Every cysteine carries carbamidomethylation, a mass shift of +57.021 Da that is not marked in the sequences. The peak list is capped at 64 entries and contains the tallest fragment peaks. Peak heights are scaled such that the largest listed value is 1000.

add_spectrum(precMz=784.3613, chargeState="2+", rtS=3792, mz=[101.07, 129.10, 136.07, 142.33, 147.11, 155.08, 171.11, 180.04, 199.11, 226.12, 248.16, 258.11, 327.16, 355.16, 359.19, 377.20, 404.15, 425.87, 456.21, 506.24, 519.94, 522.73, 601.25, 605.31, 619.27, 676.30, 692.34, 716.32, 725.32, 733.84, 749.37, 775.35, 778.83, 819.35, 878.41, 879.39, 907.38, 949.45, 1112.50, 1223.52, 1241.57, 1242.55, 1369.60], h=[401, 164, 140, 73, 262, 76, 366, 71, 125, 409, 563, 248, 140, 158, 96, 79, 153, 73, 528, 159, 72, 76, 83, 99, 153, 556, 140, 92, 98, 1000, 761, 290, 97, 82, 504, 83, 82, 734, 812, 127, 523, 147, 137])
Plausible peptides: {"TPQEYAEGSVEETK": "99%"}
Mods: none
Molecular formula: C66H102N16O28
Theoretical neutral mass: 1566.7049 Da
Error: +2.0 ppm
Explained intensity: 84%
Bond coverage: 13 of 13
Order not shown by the fragments: none
Matched peaks: 147.11 y_1, 248.16 y_2, 377.20 y_3, 506.24 y_4, 605.31 y_5, 692.34 y_6, 749.37 y_7, 878.41 y_8, 949.45 y_9, 1112.50 y_10, 1369.60 y_12, 733.84 y_13^2, 199.11 b_2, 327.16 b_3, 456.21 b_4, 619.27 b_5, 819.35 b_7, 129.10 y_1-H2O, 359.19 y_3-H2O, 676.30 y_12-H2O^2, 725.32 y_13-NH3^2, 601.25 b_5-H2O, 171.11 a_2, 775.35 p-H2O^2, 226.12 int. PQ, 258.11 int. QE, 355.16 int. PQE, 101.07 immonium Q, 136.07 immonium Y

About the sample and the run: This sample is of Homo sapiens origin. Experimental condition: material: colorectal tissue, microdissected cells (FFPE); clinical group: adenoma. Protein cleavage by trypsin. Which fragmentation method? HCD.